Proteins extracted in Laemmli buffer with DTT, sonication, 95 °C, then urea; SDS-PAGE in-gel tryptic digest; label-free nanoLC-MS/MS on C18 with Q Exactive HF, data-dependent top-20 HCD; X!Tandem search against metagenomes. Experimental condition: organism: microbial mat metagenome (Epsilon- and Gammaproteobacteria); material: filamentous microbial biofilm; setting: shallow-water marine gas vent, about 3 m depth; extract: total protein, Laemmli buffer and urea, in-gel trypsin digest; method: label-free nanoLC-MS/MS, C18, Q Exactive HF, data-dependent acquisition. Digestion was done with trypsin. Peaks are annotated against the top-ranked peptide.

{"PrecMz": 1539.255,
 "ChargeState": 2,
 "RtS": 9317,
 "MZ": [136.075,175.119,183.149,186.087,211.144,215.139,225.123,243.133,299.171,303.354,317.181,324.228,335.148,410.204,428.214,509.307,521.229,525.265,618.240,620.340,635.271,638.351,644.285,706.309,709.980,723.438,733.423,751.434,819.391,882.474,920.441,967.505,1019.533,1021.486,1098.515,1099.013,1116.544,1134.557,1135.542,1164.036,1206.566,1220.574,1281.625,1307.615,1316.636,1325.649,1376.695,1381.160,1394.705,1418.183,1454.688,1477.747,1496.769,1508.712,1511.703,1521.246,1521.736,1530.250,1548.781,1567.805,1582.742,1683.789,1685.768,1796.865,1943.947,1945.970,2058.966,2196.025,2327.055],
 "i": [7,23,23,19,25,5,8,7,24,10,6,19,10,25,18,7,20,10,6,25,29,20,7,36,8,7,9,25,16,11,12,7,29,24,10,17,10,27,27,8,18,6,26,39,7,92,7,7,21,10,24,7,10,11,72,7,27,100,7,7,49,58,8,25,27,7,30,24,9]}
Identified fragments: 175.12 y1 +R | 335.15 y2 +C[Carbamidomethyl] | 521.23 y3 +W | 635.27 y4 +N | 706.31 y5 +A | 819.39 y6 +L | 920.44 y7 +T | 1021.49 y8 +T | 1206.57 y10 +AN | 1307.62 y11 +T | 1454.69 y12 +F | 1511.70 y13 +G | 1582.74 y14 +A | 1683.79 y15 +T | 1796.87 y16 +L | 1943.95 y17 +F | 2058.97 y18 +D | 2196.03 y19 +H | 1098.52 y19++ | 2327.06 y20 +M | 1164.04 y20++ | 1220.57 y21++ +I | 1325.65 y23++ +PI | 1418.18 y25++ +GQ | 243.13 b2 +EL | 428.21 b4 +GQ | 525.27 b5 +P | 638.35 b6 +I | 751.43 b7 +I | 882.47 b8 +M | 1019.53 b9 +H | 1134.56 b10 +D | 1281.63 b11 +F | 1394.71 b12 +L | 618.24 y4-NH3 | 1316.64 y23-H2O++ | 1381.16 y24-NH3++ | 225.12 b2-H2O | 410.20 b4-H2O | 620.34 b6-H2O | 733.42 b7-H2O | 1116.54 b10-H2O | 1376.70 b12-H2O | 1477.75 b13-H2O | 1548.78 b14-H2O | 215.14 a2 | 723.44 a7 | 1530.25 parent-H2O++ | 183.15 PI-CO internal | 186.09 GQ internal | 211.14 PI internal | 299.17 LGQ internal | 324.23 PII internal | 1099.01 y19++ iso1
Assignment: ELGQPIIMHDFLTAGFTANTTLANWC[Carbamidomethyl]R [near certain, 99%]
Formula: C137H209N37O40S2
Calculated mass: 3076.4899 Da
Bond coverage: 23 of 26
Order taken from the database: E1-L2, G3-Q4, A18-N19